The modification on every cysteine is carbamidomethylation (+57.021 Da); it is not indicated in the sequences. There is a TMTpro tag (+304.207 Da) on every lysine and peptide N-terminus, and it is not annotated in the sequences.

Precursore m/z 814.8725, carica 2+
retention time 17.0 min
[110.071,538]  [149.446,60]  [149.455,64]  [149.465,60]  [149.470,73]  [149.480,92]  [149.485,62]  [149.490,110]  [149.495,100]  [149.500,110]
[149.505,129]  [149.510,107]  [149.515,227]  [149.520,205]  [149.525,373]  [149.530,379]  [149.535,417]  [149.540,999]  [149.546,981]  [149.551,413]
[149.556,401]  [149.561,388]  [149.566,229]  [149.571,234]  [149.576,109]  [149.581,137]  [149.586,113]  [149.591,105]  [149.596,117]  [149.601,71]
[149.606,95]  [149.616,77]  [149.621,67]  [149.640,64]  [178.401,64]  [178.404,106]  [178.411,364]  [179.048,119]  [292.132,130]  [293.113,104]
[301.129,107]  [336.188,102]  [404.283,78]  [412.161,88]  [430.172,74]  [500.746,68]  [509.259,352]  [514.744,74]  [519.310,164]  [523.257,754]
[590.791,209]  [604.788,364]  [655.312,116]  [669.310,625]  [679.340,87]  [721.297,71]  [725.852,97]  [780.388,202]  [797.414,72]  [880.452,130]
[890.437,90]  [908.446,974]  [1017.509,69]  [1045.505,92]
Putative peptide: VDCTQHYELC
Match confidence: 99%
Molecular formula: C62[13C]7H106N16[15N]2O23S2
From protein: Thioredoxin domain-containing protein 5 (TXNDC5, Q8NBS9)
Species: Homo sapiens
Cleavage: one end was not made by the enzyme
Peak labels: imm H at 110.071, y1 at 179.048, y2 at 292.132, b1 at 404.283, internal-HYE-18 at 412.161, internal-HYE at 430.172, b6-17^2 at 514.744, b2 at 519.310, b6^2 at 523.257, b7^2 at 604.788, b8^2 at 669.310, b3 at 679.340, y5 at 721.297, b9^2 at 725.852, b4 at 780.388, a5 at 880.452, b5-18 at 890.437, b5 at 908.446, a6 at 1017.509, b6 at 1045.505

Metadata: The sample was obtained from Homo sapiens. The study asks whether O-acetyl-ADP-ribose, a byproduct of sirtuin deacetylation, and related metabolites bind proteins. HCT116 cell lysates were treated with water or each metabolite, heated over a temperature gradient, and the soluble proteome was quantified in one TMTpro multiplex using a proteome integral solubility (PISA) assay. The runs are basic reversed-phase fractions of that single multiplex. Sample conditions: strain: HCT116; material: cell lysate; extract: soluble fraction after 48-58 °C heat gradient; multiplexed treatments: water control, O-acetyl-ADP-ribose, ADP-ribose, nicotinamide, NAD, AMP (1 mM each). Digestion protease: trypsin. Recorded with HCD fragmentation (instrument: Orbitrap Fusion Lumos).